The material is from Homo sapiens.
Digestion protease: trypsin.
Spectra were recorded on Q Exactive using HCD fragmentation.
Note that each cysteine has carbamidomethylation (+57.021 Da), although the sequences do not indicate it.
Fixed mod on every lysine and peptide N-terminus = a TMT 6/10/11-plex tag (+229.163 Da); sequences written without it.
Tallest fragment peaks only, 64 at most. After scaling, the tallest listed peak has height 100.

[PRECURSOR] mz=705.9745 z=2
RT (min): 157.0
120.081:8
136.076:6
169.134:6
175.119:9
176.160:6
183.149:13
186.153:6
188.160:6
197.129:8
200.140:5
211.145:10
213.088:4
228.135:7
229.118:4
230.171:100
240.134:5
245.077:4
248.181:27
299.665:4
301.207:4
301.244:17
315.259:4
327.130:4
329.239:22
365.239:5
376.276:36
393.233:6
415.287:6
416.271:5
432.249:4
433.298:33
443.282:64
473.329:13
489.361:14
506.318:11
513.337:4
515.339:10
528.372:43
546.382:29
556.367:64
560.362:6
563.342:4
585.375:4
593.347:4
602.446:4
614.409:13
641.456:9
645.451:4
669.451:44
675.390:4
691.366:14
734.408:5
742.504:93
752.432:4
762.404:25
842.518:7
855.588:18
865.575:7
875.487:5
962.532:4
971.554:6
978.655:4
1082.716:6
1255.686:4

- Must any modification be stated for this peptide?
  None.

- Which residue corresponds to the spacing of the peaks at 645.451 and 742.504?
  The spacing comes out at 97.053. That corresponds to proline (P), residue mass 97.053.

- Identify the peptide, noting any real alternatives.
  VNIIPVIGK (99%)

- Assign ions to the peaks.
  230.171 (cleaved tag); 742.504 (y(5)); 556.367 (b(3)); 443.282 (b(2)); 669.451 (b(4)); 528.372 (a(3)); 376.276 (y(1)); 433.298 (y(2)); 546.382 (y(3)); 329.239 (b(1)); 855.588 (y(6)); 301.244 (a(1)); 183.149 (int. IP-CO); 211.145 (int. IP); 641.456 (a(4)); 197.129 (int. PV); 228.135 (int. NI); 865.575 (b(6)); 415.287 (a(2)); 1082.716 (y(8)); 169.134 (int. PV-CO); 200.140 (int. NI-CO); 416.271 (y(2)-NH3); 978.655 (b(7)); 645.451 (y(4))